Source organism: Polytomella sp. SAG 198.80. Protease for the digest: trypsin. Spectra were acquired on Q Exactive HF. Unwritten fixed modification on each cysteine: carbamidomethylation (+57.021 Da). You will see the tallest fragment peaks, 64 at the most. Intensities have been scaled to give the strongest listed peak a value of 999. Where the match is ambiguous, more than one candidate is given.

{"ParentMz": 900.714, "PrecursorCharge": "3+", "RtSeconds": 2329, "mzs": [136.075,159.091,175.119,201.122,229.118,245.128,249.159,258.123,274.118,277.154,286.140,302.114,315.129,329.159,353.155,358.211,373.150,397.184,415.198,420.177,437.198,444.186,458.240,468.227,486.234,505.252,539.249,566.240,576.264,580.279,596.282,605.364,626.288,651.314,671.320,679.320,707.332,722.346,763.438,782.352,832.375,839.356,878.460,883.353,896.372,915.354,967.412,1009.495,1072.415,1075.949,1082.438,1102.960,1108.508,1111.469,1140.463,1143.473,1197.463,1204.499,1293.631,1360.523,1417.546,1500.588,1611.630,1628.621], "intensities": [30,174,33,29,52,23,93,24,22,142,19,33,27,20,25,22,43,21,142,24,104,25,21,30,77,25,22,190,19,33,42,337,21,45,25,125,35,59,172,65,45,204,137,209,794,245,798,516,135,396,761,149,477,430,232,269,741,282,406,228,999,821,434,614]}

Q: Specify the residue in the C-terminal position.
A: That is arginine (R).

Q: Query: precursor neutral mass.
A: The expression (m/z − 1.00728) × 3 evaluates to 2699.120 Da.

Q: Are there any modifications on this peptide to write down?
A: Yes, it has oxidation on M11.

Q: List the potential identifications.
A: LDWAANLSHQM(ox)GYDDAGCIEMMR
Estimated probability: 0.99
Next best: n/a

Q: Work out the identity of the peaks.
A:
ion	m/z
imm. Y	136.075
imm. W	159.091
y1	175.119
a2	201.122
b2	229.118
internal-WA	258.123
internal-DW-28	274.118
internal-DW	302.114
internal-WAA	329.159
internal-SHQ	353.155
internal-DWA	373.150
b3-18	397.184
b3	415.198
y6^2	420.177
y3	437.198
internal-DWAA	444.186
a4	458.240
b4-18	468.227
b4	486.234
y4	566.240
b6	671.320
y5	679.320
y6	839.356
y15-64^2	883.353
y7	896.372
y15^2	915.354
y8	967.412
y9	1082.438
y20-64^2	1111.469
y20^2	1143.473
y10	1197.463
y11	1360.523
y12	1417.546
y13-64	1500.588